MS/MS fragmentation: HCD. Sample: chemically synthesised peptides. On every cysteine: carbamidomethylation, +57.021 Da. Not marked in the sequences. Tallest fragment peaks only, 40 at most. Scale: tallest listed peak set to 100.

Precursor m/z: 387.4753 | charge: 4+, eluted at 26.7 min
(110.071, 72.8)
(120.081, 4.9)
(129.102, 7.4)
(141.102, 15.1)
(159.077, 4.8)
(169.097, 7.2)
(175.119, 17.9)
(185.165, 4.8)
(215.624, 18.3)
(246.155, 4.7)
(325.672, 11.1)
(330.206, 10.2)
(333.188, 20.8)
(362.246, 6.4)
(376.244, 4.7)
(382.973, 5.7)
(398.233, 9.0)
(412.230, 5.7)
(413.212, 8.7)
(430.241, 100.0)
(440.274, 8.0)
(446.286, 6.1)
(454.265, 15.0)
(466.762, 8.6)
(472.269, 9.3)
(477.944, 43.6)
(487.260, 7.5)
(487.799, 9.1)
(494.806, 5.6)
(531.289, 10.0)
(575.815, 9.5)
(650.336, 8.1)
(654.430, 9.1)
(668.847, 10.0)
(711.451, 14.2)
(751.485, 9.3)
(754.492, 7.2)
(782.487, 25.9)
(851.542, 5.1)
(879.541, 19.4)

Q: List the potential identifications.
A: PASLRLLQHTPSAR
Posterior probability: 99%

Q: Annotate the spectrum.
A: 175.119: y1 +R, 246.155: y2 +A, 333.188: y3 +S, 430.241: y4 +P, 215.624: y4(2+), 531.289: y5 +T, 169.097: b2 +PA, 751.485: b7, 376.244: b7(2+), 879.541: b8 +Q, 440.274: b8(2+), 412.230: y4-18, 413.212: y4-17, 650.336: y6-18, 325.672: y6-18(2+), 141.102: a2, 851.542: a8, 382.973: precursor-18(4+), 159.077: internal-AS, 110.071: imm H

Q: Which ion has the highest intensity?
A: The signal at m/z 430.241 corresponds to y4, namely the last 4 residues (PSAR), charge 1+.